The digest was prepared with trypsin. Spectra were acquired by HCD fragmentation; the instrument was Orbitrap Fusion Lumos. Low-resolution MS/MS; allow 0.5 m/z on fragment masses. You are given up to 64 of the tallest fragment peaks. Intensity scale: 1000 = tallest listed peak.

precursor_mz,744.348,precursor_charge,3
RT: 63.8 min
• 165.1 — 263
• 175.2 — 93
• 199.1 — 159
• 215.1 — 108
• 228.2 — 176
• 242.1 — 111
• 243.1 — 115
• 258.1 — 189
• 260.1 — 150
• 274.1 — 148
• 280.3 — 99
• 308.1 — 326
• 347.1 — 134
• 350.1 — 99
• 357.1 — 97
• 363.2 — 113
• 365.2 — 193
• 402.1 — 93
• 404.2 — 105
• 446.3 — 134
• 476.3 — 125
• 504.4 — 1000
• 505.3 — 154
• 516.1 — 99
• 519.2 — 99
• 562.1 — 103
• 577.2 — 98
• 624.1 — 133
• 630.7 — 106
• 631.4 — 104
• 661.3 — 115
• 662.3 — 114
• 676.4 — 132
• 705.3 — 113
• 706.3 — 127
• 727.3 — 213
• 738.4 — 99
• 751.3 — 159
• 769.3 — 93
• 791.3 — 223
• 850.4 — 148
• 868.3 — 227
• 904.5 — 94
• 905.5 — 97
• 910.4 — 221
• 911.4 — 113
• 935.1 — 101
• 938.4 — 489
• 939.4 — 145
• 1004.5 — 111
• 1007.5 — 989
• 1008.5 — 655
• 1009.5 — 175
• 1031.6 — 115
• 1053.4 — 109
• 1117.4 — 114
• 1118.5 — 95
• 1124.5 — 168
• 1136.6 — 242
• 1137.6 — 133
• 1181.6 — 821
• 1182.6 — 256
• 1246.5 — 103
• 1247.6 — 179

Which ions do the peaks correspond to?
260.1 = y2 +IK, 347.1 = y3 +S, 446.3 = y4 +V, 738.4 = y6 +YE, 910.4 = y8 +GD, 1007.5 = y9 +P, 504.4 = y9 2+, 1136.6 = y10 +E, 935.1 = y17 2+, 363.2 = b4, 519.2 = b6 +GV, 769.3 = b8 +SY, 868.3 = b9 +V, 661.3 = b13 2+, 243.1 = y2-NH3, 1247.6 = y11-NH3, 402.1 = b5-H2O, 751.3 = b8-H2O, 850.4 = b9-H2O, 242.1 = y2-H2O or b3-H2O, 911.4 = y8 M+1, 1008.5 = y9 M+1, 1137.6 = y10 M+1

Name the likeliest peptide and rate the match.
DGSCGVSYVVQEPGDYEVSIK
Match probability: 99%